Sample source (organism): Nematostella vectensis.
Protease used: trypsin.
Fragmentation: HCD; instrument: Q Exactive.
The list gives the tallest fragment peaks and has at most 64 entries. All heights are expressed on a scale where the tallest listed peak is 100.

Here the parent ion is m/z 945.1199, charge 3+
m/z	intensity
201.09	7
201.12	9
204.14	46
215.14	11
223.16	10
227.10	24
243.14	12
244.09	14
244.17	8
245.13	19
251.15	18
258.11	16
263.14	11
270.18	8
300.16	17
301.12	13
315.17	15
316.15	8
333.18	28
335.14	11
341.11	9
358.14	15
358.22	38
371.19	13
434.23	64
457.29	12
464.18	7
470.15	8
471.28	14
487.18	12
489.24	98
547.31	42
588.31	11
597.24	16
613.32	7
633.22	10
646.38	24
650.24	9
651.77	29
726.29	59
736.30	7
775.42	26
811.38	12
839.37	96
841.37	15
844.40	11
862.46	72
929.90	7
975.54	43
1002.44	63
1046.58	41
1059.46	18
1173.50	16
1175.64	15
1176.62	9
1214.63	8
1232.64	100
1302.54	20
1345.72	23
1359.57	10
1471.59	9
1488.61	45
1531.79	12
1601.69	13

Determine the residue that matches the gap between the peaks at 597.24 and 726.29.
Difference 129.05, in line with glutamate (E) (residue mass 129.04).

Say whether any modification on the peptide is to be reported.
Yes. To report: carbamidomethylation on C4.

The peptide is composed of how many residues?
The peptide has 26 residues.

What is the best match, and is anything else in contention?
HIDC(cam)AEIYGNEGEIGEALSEVLTEGK (high)

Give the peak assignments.
201.09	internal-AE
201.12	internal-LS
204.14	y2
215.14	internal-LT
223.16	a2
243.14	internal-EI
244.09	internal-NE
251.15	b2
258.11	internal-GEA
300.16	internal-GEI
301.12	internal-GNE
315.17	y3-H2O
316.15	y3-NH3
333.18	y3
335.14	internal-YGN
371.19	internal-IGEA
434.23	y4
464.18	internal-YGNE
547.31	y5
588.31	y11++
597.24	b5
646.38	y6
651.77	b11++
726.29	b6
736.30	b13-NH3++
775.42	y7
811.38	a7
839.37	b7
862.46	y8
929.90	b17++
975.54	y9
1002.44	b8
1046.58	y10
1059.46	b9
1173.50	b10
1214.63	y12-H2O
1232.64	y12
1302.54	b11
1345.72	y13
1359.57	b12
1471.59	b13-NH3
1488.61	b13
1531.79	y15
1601.69	b14